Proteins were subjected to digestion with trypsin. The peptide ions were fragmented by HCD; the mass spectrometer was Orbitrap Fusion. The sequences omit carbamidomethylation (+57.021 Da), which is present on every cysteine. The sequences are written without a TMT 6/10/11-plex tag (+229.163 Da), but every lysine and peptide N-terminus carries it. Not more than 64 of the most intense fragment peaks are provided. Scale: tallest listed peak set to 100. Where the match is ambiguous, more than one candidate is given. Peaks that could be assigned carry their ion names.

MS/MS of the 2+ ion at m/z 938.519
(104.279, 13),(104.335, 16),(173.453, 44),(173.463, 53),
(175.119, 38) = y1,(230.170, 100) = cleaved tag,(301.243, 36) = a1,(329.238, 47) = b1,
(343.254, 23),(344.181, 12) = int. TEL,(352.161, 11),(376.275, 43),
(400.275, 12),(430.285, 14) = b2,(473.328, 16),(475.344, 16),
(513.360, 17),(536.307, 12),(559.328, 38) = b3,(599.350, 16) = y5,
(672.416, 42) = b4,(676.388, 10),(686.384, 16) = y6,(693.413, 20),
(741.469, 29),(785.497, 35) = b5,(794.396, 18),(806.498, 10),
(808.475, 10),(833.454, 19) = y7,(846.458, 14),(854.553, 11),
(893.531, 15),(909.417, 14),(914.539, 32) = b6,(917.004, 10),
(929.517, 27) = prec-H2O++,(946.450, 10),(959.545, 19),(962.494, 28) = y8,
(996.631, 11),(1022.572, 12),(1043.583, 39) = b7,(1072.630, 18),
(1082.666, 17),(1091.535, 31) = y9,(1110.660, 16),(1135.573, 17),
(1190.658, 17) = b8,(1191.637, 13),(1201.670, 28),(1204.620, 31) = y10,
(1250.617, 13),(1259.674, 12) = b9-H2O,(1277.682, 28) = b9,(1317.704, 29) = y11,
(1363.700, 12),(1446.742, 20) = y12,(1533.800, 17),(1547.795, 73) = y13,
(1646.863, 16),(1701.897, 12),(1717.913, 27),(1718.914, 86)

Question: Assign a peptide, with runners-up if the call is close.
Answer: VTELLEEFSPVVER
Estimated confidence: 0.99
Probable co-eluting peptide: LGILDLLDEECK, 2+, precursor 938.53. Ions: 376.275 y1, 400.275 b2, 513.360 b3, 536.307 y2, 741.469 b5, 794.396 y4, 854.553 b6, 909.417 y5, 1082.666 b8, 1250.617 y8, 1363.700 y9, 1533.800 y11